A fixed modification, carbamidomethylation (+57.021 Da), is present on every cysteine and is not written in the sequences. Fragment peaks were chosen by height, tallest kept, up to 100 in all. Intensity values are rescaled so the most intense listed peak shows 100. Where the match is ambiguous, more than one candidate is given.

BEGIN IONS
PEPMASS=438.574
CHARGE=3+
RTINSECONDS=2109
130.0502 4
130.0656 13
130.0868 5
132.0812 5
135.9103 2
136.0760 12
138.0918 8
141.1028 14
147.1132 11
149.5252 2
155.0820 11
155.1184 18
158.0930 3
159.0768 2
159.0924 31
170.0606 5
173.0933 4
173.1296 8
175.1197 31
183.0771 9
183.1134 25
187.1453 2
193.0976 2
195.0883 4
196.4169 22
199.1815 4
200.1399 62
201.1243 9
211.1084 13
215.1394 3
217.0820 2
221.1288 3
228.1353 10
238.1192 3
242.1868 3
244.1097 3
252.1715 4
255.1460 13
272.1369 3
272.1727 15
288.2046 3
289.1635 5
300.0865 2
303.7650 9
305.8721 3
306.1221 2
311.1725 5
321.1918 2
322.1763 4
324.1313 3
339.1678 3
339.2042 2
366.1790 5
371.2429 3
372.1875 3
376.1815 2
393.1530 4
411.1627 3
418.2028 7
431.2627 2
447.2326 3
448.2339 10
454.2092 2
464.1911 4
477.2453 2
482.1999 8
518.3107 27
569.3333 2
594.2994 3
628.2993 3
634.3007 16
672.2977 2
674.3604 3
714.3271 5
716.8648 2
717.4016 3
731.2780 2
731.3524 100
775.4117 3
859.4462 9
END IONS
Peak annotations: 175.1197 -> y1, 288.2046 -> y2, 448.2339 -> y3, 634.3007 -> y5, 731.3524 -> y6, 366.1790 -> y6(2+), 859.4462 -> y7, 228.1353 -> b2, 158.0930 -> y1-NH3, 714.3271 -> y6-NH3, 211.1084 -> b2-NH3, 200.1399 -> a2
Assignment: NLNLKPGECLR
Reliability: confident
Modified residues: only the fixed ones; Elemental formula: C55H96N18O17S; Calculated mass: 1312.6922 Da; Explained intensity: 39%; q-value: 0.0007; Peptide ends: one end was not made by the enzyme

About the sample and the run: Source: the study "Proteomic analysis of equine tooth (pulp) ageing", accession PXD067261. Taxon: Equus caballus. Label-free proteomics of horse cheek tooth dental pulp to characterise protein changes with ageing and dental disease. Teeth came from mature adult, old healthy and diseased (apical infection) horses, with old healthy teeth as age-matched controls for disease. Sample conditions: material: dental pulp of cheek tooth; extract: guanidine hydrochloride extract. Digest: trypsin. The mass spectrometer was Q Exactive HF.